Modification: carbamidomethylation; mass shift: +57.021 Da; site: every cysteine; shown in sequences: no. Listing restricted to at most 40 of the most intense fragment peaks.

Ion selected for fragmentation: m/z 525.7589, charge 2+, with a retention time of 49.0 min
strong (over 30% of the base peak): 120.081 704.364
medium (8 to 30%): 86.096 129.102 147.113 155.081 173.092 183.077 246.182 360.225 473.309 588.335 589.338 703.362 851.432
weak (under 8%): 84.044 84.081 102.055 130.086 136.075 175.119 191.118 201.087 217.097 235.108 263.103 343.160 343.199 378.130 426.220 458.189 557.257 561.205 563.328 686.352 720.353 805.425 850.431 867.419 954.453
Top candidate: EAFDDLNVK (very high, 99%)
Modifications: none
Molecular formula: C46H71N11O17
Monoisotopic mass: 1049.5029 Da
Mass error: +0.3 ppm
Intensity explained: 64%
Neutral mass: 1049.503 Da
Order not fixed by the main ion series: E1-A2
Ion assignments: 147.11: y1, 246.18: y2, 360.23: y3, 473.31: y4, 588.34: y5, 703.36: y6, 850.43: y7, 201.09: b2, 129.10: y1-H2O, 130.09: y1-NH3, 343.20: y3-NH3, 183.08: b2-H2O, 102.06: a1, 173.09: a2, 235.11: internal FD-CO, 263.10: internal FD, 343.16: internal DLN, 378.13: internal FDD, 458.19: internal DDLN, 84.04: imm E-H2O, 84.08: imm K-NH3, 86.10: imm L/I, 120.08: imm F

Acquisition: The sample derives from Lathyrus oleraceus. Conditions of this sample: material: chloroplast membrane fraction; extract: sucrose gradient membrane fraction, in-gel tryptic digest. The proteins underwent trypsin digestion. Which instrument? Orbitrap Eclipse.